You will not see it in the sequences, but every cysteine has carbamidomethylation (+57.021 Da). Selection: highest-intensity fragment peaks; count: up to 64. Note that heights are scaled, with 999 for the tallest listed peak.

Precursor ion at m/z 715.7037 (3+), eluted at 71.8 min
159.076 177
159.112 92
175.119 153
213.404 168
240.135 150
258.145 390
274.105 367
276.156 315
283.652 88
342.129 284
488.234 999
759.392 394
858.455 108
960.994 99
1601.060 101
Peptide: SADAVEKETGLSVVGTIPDEK (prob. 90%)
Modifications: none | Molecular formula: C91H153N23O36 | Precursor error: +2.1 ppm | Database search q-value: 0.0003 | Residues whose order the peaks leave open: S1-A2, A4-V13, G15-I17, P18-D19, E20-K21
Fragment ions:
159.076 177 b2
159.112 92 unknown
175.119 153 unknown
213.404 168 unknown
240.135 150 unknown
258.145 390 y2-H2O
274.105 367 b3
276.156 315 y2
283.652 88 unknown
342.129 284 int. PDE
488.234 999 y4
759.392 394 y7
858.455 108 y8
960.994 99 unknown
1601.060 101 unknown

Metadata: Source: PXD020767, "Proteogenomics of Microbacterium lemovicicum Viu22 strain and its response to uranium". organism=Microbacterium sp. LEw-1055. Enzyme used for proteolysis: trypsin. Instrument for these spectra: Q Exactive HF.